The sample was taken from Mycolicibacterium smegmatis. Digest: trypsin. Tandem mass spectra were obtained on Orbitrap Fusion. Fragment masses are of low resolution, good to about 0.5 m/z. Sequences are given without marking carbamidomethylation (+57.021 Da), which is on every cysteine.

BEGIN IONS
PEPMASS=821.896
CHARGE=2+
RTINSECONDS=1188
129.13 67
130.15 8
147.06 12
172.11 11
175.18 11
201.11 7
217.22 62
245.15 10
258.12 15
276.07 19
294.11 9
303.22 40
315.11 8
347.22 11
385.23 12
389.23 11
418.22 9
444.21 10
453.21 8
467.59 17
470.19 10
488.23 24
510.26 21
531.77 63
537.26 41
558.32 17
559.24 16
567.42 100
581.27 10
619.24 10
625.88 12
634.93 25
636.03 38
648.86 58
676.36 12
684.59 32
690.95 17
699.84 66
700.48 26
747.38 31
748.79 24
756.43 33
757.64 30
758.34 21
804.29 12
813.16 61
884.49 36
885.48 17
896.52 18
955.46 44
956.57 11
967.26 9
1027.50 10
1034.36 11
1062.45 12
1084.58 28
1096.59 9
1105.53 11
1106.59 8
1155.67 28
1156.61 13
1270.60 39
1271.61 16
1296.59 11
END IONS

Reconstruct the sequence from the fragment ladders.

At charge 2+, a precursor m/z of 821.896 gives a neutral mass of 1641.777 Da.

We read the y series from the C-terminus, starting from water plus a proton (19.018):
y1 147.06: +128.04 = K/Q
y2 303.22: +156.16 = R
y3 418.22: +115.00 = D
y5 676.36: +258.14 = a gap consistent with E + E
y6 747.38: +71.02 = A
y7 884.49: +137.11 = H
y8 955.46: +70.97 = A
y9 1084.58: +129.12 = E
y10 1155.67: +71.09 = A
y11 1270.60: +114.93 = D
Beyond the last y ion, up to the whole peptide (MH+): 372.18 = a gap consistent with W + W

We read the b series from the N-terminus, starting from a proton (1.007):
b2 245.15: +244.14 = a gap that fits D + E, or F + P, or L/I + M, or M(+15.99) + P (order open)
b4 488.23: +243.08 = a gap that fits D + K/Q, or E + N, or G + W, or R + S (order open)
b? 896.52: +408.29 = residues not identified by this step
b? 1096.59: +200.07 = a gap that fits A + E, or L/I + S, or T + V (order open)

Between the cleavages of b 245.15 and y 1270.60, by the precursor mass: 128.04 = K/Q
Between the cleavages of b 1096.59 and y 676.36, by the precursor mass: 129.16 = E
Between the cleavages of b 1096.59 and y 418.22, by the precursor mass: 128.98 = E

Result: [244.14 Da](K/Q)DAEAHAEEDR(K/Q), incomplete where a mass is shown.

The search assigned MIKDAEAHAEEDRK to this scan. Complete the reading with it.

MI weighs 244.125, for the gap of 244.14.
The peptide's calculated mass is 1641.778 Da.

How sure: 99%
Peak labels: 129.13 [y(1)-H2O], 147.06 [y(1)], 217.22 [a(2)], 245.15 [b(2)], 303.22 [y(2)], 418.22 [y(3)], 470.19 [b(4)-H2O], 488.23 [b(4)], 636.03 [y(11)²⁺], 676.36 [y(5)], 690.95 [y(12)-H2O²⁺], 699.84 [y(12)²⁺], 747.38 [y(6)], 756.43 [y(13)²⁺], 813.16 [parent-H2O²⁺], 884.49 [y(7)], 885.48 [y(7) M+1], 896.52 [b(8)], 955.46 [y(8)], 956.57 [y(8) M+1], 1084.58 [y(9)], 1096.59 [b(10)], 1155.67 [y(10)], 1156.61 [y(10) M+1], 1270.60 [y(11)], 1271.61 [y(11) M+1]